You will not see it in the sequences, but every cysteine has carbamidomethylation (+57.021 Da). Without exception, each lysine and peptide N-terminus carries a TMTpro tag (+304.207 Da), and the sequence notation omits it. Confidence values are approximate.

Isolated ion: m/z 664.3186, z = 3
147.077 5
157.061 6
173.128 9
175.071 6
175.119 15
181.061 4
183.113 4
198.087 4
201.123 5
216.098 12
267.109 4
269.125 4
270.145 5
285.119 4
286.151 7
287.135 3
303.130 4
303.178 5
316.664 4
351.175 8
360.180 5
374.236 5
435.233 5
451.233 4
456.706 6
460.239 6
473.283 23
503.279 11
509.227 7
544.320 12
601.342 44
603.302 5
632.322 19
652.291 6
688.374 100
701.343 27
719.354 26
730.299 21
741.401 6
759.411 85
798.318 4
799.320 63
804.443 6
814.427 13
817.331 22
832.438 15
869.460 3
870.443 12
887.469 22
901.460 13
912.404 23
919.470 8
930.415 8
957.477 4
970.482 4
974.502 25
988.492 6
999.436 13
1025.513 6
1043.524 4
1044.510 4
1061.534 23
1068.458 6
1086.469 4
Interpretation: S(ph)EESLSSQASGAGLQR
ID confidence: firm
Modifications: phosphorylation on S1
Formula: C71[13C]7H133N22[15N]2O34P
Monoisotopic mass: 1989.9329 Da
Precursor error: +0.5 ppm
Explained intensity: 82%
Taxon: Homo sapiens
Precursor neutral mass: 1989.934 Da
Annotation:
m/z 175.12: y1
m/z 303.18: y2
m/z 473.28: y4
m/z 544.32: y5
m/z 601.34: y6
m/z 688.37: y7
m/z 759.41: y8
m/z 887.47: y9
m/z 974.50: y10
m/z 1061.53: y11
m/z 730.30: b3
m/z 817.33: b4
m/z 930.42: b5
m/z 286.15: y2-NH3
m/z 741.40: y8-H2O
m/z 869.46: y9-H2O
m/z 870.44: y9-NH3
m/z 435.23: y9-H2O²⁺
m/z 957.48: y10-NH3
m/z 1043.52: y11-H2O
m/z 1044.51: y11-NH3
m/z 503.28: b2-H3PO4
m/z 632.32: b3-H3PO4
m/z 719.35: b4-H3PO4
m/z 799.32: b4-H2O
m/z 832.44: b5-H3PO4
m/z 912.40: b5-H2O
m/z 919.47: b6-H3PO4
m/z 999.44: b6-H2O
m/z 1086.47: b7-H2O
m/z 147.08: internal SS-CO
m/z 157.06: internal SS-H2O
m/z 173.13: internal SL-CO
m/z 175.07: internal SS
m/z 183.11: internal SL-H2O
m/z 198.09: internal SQ-H2O
m/z 201.12: internal SL
m/z 216.10: internal SQ
m/z 269.13: internal SQA-H2O
m/z 285.12: internal SSQ-H2O
m/z 287.14: internal SQA
m/z 303.13: internal SSQ

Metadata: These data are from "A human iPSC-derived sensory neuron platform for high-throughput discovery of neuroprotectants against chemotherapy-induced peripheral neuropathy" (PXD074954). Sample: Homo sapiens. Sample details: run type: fraction series; extract: Fe-NTA phosphopeptide enrichment; fraction: 17. The proteins underwent trypsin digestion. These are HCD spectra acquired on Orbitrap Ascend.